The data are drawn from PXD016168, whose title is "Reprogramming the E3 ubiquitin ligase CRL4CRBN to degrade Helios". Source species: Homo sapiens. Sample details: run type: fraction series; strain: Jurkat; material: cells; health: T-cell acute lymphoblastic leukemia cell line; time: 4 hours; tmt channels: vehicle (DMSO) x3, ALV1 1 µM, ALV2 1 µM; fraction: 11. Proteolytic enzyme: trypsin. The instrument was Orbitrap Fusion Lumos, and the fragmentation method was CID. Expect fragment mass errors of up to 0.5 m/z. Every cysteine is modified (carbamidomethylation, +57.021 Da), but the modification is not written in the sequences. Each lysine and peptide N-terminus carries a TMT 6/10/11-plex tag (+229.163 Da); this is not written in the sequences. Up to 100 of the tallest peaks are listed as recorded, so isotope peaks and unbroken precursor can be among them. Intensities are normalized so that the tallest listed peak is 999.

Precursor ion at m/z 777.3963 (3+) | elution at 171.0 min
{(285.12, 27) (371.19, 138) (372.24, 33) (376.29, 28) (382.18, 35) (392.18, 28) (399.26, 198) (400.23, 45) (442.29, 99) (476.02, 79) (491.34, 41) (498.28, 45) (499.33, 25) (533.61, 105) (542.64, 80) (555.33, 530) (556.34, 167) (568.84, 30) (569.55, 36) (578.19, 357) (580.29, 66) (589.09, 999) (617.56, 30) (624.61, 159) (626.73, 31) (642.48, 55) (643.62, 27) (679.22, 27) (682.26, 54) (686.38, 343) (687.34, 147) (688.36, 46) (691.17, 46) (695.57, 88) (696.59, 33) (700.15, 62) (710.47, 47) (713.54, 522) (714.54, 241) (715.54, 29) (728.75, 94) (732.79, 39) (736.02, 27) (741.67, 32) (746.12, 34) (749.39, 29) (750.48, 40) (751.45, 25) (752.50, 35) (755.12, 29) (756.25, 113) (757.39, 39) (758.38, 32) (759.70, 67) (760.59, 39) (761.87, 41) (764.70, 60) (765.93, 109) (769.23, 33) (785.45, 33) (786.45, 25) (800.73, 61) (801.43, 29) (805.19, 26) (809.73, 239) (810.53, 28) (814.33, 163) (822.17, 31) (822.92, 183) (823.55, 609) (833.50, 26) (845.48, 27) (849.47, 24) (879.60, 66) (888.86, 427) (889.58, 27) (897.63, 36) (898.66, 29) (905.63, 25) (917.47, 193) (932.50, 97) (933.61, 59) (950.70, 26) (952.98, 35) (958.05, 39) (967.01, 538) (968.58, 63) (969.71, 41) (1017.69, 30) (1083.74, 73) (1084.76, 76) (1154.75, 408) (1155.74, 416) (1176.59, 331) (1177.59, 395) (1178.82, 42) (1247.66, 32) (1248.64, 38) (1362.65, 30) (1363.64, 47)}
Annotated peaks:
285.12 → y2
382.18 → y3-NH3
399.26 → y3
400.23 → y3 isotope
442.29 → b2
498.28 → y4
542.64 → b9^2
555.33 → y5
556.34 → y5 isotope
578.19 → b10^2
589.09 → y10^2
624.61 → y11^2
642.48 → b4
643.62 → b4 isotope
686.38 → y6
687.34 → y6 isotope
695.57 → b5-H2O
696.59 → b5-H2O isotope
713.54 → b5
714.54 → b5 isotope
785.45 → y7
809.73 → y15^2
822.92 → b14^2
888.86 → b15^2 or y17^2
897.63 → b7
917.47 → b16^2
932.50 → y8
933.61 → y8 isotope
950.70 → b8-H2O
967.01 → b17^2
968.58 → b8
969.71 → b8 isotope
1083.74 → b9
1154.75 → b10
1176.59 → y10
1247.66 → y11
1362.65 → y12
Matches:
1. VIISAPSADAPM[Oxidation]FVMGVNHE	very strong, 99%
Molecular formula: C100[13C]4H165N24[15N]O31S2; Error: +0.9 ppm; Matched intensity: 62%; Backbone bonds with an ion: 14 of 19; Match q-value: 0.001; Protein: Glyceraldehyde-3-phosphate dehydrogenase (GAPDH, P04406); Organism: Homo sapiens; Measured neutral mass: 2329.167 Da; Stretches of unproven order: V1-I2, I3-S4, P6-S7, P11-M12, H19-E20